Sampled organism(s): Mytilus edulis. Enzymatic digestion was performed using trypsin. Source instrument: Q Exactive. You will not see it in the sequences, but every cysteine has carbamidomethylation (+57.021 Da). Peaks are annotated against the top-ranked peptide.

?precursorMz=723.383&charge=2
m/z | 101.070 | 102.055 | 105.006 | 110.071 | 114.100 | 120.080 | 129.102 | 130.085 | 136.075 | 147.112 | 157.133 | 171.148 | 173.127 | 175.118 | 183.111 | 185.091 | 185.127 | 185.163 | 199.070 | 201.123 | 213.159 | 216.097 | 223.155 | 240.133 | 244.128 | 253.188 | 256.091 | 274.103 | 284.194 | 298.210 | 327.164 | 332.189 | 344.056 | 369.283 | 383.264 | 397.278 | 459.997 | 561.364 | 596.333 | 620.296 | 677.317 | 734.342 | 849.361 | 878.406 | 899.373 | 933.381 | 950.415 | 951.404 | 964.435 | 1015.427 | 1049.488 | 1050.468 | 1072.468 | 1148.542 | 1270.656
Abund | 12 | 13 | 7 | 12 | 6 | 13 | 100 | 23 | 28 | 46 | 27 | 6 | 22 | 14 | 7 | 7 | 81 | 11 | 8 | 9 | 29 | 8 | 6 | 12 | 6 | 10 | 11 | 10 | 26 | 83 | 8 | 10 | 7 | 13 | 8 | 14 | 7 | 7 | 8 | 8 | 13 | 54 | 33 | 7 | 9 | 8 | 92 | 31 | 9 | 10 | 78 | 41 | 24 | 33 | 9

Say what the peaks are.
y1-H2O+ 129.102, y1-NH3+ 130.085, y1+ 147.112, a2+ 157.133, b2+ 185.127, int(IV-CO) 185.163, y2-NH3+ 201.123, int(IV) 213.159, int(TDG-H2O) 256.091, int(TDG) 274.103, int(AIV) 284.194, b3+ 298.210, y3+ 332.189, a4+ 369.283, int(AIVV) 383.264, b4+ 397.278, y6+ 620.296, y7+ 677.317, y8+ 734.342, y9+ 849.361, y10-NH3+ 933.381, y10+ 950.415, y11+ 1049.488, y12+ 1148.542

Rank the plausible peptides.
#1 IAIVVTDGGSSNNAK (near certain)

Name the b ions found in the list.
b2, b3 and b4.

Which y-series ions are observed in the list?
y1, y3, y6, y7, y8, y9, y10, y11 and y12.

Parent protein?
COL6A (MEDL_21149, A0A8S3RFS8), residues 326 to 340.

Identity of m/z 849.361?
The signal at m/z 849.361 corresponds to y9+, namely the last 9 residues (DGGSSNNAK), charge 1+.